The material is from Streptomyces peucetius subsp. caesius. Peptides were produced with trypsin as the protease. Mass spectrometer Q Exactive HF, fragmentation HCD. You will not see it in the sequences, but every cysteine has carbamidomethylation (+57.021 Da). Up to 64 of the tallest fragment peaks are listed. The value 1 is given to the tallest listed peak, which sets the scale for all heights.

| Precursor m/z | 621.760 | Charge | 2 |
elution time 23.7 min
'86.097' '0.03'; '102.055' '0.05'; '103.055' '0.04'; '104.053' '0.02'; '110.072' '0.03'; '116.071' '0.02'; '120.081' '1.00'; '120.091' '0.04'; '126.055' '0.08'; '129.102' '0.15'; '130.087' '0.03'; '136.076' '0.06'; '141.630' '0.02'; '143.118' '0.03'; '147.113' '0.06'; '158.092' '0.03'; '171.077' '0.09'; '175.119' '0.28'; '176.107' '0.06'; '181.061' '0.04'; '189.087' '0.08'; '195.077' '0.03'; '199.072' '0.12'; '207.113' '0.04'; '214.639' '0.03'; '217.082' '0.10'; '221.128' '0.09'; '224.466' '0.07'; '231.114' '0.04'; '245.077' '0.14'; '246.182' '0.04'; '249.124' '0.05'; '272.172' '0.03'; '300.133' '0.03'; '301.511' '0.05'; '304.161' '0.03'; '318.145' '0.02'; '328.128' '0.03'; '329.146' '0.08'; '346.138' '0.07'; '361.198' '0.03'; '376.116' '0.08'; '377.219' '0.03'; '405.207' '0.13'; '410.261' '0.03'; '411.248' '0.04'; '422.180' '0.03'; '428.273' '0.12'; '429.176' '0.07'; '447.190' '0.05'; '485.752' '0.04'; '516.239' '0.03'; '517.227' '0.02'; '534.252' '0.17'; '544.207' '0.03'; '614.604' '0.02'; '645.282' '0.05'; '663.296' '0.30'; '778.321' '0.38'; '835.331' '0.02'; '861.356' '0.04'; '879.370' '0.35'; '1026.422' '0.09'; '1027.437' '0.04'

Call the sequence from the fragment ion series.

Precursor m/z 621.760, charge 2+, neutral mass 1241.505 Da.

y fragments, read from the C-terminus, starting with one water and one proton (19.018):
y1 175.119: +156.101 = R
y2 304.161: +129.042 = E
y3 405.207: +101.046 = T
y4 534.252: +129.045 = E
y5 663.296: +129.044 = E
y6 778.321: +115.025 = D
y7 879.370: +101.049 = T
Delta mass, final y ion to intact peptide (MH+): 363.14 = residues not identified by this step

Sequence with mass gaps: <gap 363.14>TDEETER.

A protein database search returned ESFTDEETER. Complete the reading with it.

363.14: ESF, 363.143 by calculation
The whole peptide comes to 1241.505 Da, against 1241.505 measured.

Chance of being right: 99%
Annotation: a1 at 102.06; immonium F at 120.08; y1-NH3 at 158.09; y1 at 175.12; a2 at 189.09; b2-H2O at 199.07; b2 at 217.08; int(FT-CO) at 221.13; int(FT-H2O) at 231.11; int(DE) at 245.08; int(FT) at 249.12; y2 at 304.16; b3-H2O at 346.14; y3 at 405.21; b4-H2O at 447.19; y4-H2O at 516.24; y4-NH3 at 517.23; y4 at 534.25; y5-H2O at 645.28; y5 at 663.30; y6 at 778.32; y7-H2O at 861.36; y7 at 879.37